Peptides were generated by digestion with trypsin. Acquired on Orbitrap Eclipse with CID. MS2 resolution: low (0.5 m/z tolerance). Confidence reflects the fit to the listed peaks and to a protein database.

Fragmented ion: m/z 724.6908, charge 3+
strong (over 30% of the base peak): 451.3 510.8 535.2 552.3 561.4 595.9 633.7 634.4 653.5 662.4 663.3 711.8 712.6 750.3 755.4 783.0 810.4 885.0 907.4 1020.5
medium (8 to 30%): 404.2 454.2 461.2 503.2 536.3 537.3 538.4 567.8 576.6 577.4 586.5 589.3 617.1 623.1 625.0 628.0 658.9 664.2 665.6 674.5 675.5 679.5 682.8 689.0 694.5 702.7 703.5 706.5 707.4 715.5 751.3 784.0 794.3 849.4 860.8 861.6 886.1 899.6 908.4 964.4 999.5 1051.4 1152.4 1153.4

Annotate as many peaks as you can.
y_3 = 404.2, y_4 = 535.2, y_5 = 663.3, y_6 = 750.3, y_7 = 849.4, y_8 = 964.4, y_9 = 1051.4, y_10 = 1152.4, y_11 2+ = 633.7, b_4 = 794.3, b_5 = 907.4, b_6 = 1020.5, b_9 2+ = 662.4, b_10 2+ = 711.8, b_11 2+ = 755.4, b_13 2+ = 885.0, b_15 2+ = 999.5, b_8-H2O 2+ = 595.9, b_9-H2O 2+ = 653.5, b_12-H2O 2+ = 810.4, y_4 13C = 536.3, y_5 13C = 664.2, y_6 13C = 751.3, b_5 13C = 908.4, y_10 13C = 1153.4

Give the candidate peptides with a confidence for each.
(tmtpro)-ISC(cam)ELLTSDVSQMNDR
ID confidence: confident